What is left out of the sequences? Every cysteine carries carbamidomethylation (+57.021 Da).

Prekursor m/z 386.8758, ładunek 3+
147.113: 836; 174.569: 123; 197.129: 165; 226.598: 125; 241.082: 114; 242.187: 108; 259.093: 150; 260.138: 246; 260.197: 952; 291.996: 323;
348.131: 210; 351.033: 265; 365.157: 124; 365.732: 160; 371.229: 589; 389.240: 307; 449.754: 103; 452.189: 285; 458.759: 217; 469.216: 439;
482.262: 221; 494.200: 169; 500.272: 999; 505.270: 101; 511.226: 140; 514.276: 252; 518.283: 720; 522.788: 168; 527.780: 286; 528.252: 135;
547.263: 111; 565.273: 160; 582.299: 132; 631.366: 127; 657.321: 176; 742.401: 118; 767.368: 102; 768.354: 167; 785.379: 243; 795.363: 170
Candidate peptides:
* NQRELEELK - very high, 99%
PTMs: none
Elemental formula: C48H83N15O18
Precursor mass error: +1.3 ppm
Explained intensity: 57%
Backbone bonds with an ion: 7 of 8
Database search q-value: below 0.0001
Protein: MORC family CW-type zinc finger protein 4 (MORC4, Q8TE76)
Peak labels:
y1	147.113
EE-H2O internal	241.082
y2-H2O	242.187
EE internal	259.093
y2	260.197
y3-H2O	371.229
y3	389.240
y7-H2O 2+	449.754
y7 2+	458.759
y4-H2O	500.272
b4-NH3	511.226
y8-NH3 2+	514.276
y4	518.283
y8 2+	522.788
b4	528.252
y5	631.366
y6-H2O	742.401

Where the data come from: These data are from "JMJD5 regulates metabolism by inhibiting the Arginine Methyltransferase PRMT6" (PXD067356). Organisms in this study: Homo sapiens and Mus musculus. Sample conditions: genotype: JMJD5 wild type. For digestion, trypsin was used. Setup: Orbitrap Fusion Lumos, HCD.